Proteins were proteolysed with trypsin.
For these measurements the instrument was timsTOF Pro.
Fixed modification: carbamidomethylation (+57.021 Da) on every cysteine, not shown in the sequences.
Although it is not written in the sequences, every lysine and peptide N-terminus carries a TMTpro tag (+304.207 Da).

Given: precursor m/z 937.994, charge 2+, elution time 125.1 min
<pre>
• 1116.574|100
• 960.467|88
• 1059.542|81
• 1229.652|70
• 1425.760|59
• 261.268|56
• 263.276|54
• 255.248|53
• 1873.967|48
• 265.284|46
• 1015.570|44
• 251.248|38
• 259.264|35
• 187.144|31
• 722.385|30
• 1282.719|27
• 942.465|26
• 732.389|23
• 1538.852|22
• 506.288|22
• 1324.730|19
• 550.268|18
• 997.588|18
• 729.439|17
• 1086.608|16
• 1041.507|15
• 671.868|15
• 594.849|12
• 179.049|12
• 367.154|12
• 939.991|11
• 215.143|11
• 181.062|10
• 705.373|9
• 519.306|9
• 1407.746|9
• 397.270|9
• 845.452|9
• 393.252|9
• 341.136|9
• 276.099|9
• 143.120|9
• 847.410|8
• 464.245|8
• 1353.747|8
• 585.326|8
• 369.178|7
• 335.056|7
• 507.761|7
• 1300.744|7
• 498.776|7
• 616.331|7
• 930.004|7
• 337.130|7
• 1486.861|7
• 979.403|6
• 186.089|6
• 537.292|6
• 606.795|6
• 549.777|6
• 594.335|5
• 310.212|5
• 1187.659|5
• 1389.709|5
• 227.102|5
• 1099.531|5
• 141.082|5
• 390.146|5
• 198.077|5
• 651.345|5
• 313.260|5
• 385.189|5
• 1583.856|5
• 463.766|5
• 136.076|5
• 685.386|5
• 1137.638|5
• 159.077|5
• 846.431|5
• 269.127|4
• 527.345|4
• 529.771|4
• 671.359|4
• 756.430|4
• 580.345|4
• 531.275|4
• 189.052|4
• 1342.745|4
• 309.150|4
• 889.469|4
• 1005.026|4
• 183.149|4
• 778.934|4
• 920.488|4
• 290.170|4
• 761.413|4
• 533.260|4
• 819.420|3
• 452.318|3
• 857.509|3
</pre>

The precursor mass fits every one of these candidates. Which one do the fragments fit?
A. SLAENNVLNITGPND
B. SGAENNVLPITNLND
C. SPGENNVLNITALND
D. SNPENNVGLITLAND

SNPENNVGLITLAND (D).

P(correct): 0.99
Annotation:
1116.574 b8
960.467 b6
1059.542 b7
1229.652 b9
1425.760 b11-H2O
942.465 b6-H2O
732.389 b4
1538.852 b12-H2O
506.288 b2
1324.730 b10-H2O
585.326 b3-H2O
1099.531 b8-NH3
846.431 b5
1342.745 b10
533.260 y5